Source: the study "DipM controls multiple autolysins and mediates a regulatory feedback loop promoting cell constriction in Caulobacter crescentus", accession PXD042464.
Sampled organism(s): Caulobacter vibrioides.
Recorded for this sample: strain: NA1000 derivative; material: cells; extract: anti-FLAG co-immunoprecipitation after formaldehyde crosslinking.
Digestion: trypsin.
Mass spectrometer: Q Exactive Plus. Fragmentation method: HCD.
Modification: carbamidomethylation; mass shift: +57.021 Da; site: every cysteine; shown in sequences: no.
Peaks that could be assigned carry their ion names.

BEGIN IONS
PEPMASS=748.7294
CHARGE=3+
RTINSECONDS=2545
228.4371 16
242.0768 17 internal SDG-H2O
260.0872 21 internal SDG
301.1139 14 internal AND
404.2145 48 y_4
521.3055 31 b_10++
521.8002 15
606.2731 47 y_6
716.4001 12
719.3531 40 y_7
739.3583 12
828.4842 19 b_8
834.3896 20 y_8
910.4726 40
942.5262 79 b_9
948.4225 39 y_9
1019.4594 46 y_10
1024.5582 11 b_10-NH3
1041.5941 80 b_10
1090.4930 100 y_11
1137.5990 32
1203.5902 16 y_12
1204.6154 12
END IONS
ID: KIISESGLNVIAANDLSDGAEK - 90%
PTMs: none; Error: +0.8 ppm; Bond coverage: 10 of 21; Source protein: Succinate--CoA ligase [ADP-forming] subunit beta (sucC, B8GYZ1); Organism: Caulobacter vibrioides